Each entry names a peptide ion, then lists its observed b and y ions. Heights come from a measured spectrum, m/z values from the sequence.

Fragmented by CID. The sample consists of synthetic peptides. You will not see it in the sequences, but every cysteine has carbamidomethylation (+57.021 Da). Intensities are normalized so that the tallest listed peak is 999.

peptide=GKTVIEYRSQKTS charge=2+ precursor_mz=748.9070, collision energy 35
287.17   40 "b3"; 386.24   140 "b4"; 499.32   110 "b5"; 517.79   20 "b9²⁺"; 556.29   140 "y9²⁺"; 581.81   30 "b10²⁺"; 605.82   170 "y10²⁺"; 628.37   140 "b6"
656.35   709 "y11²⁺"; 696.39   50 "b12²⁺"; 706.38   450 "y6"; 720.40   50 "y12²⁺"; 791.43   70 "b7"; 869.45   729 "y7"; 998.49   999 "y8"; 1111.57   779 "y9"
1210.64   180 "y10"; 1311.69   100 "y11"

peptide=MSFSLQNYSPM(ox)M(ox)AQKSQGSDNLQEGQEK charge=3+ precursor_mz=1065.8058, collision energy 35
366.15   10 "b3"; 453.18   10 "b4"; 461.24   80 "y4"; 530.75   40 "y9²⁺"; 566.26   20 "b5"; 590.28   100 "y5"; 602.78   20 "y11²⁺"; 666.80   20 "y12²⁺"
694.32   90 "b6"; 710.32   30 "y13²⁺"; 718.34   90 "y6"; 774.37   240 "y14²⁺"; 808.37   70 "b7"; 831.42   70 "y7"; 838.40   80 "y15²⁺"; 873.92   70 "y16²⁺"
888.89   30 "b15²⁺"; 932.41   60 "b16²⁺"; 945.46   190 "y8"; 947.43   120 "y17²⁺"; 971.43   160 "b8"; 996.44   150 "b17²⁺"; 1020.95   90 "y18²⁺"; 1024.95   90 "b18²⁺"
1069.48   20 "y19²⁺"; 1112.99   999 "y20²⁺"; 1125.98   20 "b20²⁺"; 1147.52   70 "y10"; 1155.51   20 "b10"; 1183.00   40 "b21²⁺"; 1194.53   460 "y21²⁺"; 1204.54   320 "y11"
1239.54   90 "b22²⁺"; 1251.55   619 "y22²⁺"; 1302.55   30 "b11"; 1303.57   60 "b23²⁺"; 1315.58   360 "y23²⁺"; 1332.60   60 "y12"; 1368.09   60 "b24²⁺"; 1372.12   150 "y24²⁺"
1396.60   30 "b25²⁺"; 1415.63   200 "y25²⁺"; 1419.63   180 "y13"; 1449.58   30 "b12"; 1460.63   20 "b26²⁺"; 1489.17   20 "y26²⁺"; 1520.62   20 "b13"; 1525.15   40 "b27²⁺"
1532.68   20 "y27²⁺"; 1547.73   20 "y14"; 1648.68   40 "b14"

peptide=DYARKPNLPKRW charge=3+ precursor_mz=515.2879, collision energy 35
205.10   59 "y1"; 279.10   88 "b2"; 293.68   118 "y4²⁺"; 350.13   59 "b3"; 361.20   59 "y2"; 366.20   29 "b6²⁺"; 423.22   88 "b7²⁺"; 455.77   176 "y7²⁺"
479.76   176 "b8²⁺"; 489.29   235 "y3"; 506.24   764 "b4"; 586.35   999 "y4"; 592.33   147 "b10²⁺"; 597.86   147 "y9²⁺"; 633.38   676 "y10²⁺"; 634.33   235 "b5"
670.38   264 "b11²⁺"; 699.43   88 "y5"; 714.91   59 "y11²⁺"

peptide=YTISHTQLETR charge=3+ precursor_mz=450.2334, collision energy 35
265.12   130 "b2"; 276.17   40 "y2"; 374.20   20 "y6²⁺"; 405.21   30 "y3"; 416.20   20 "b7²⁺"; 442.73   30 "y7²⁺"; 486.25   170 "y8²⁺"; 518.29   40 "y4"
537.27   10 "b9²⁺"; 542.79   999 "y9²⁺"; 593.31   310 "y10²⁺"; 747.40   10 "y6"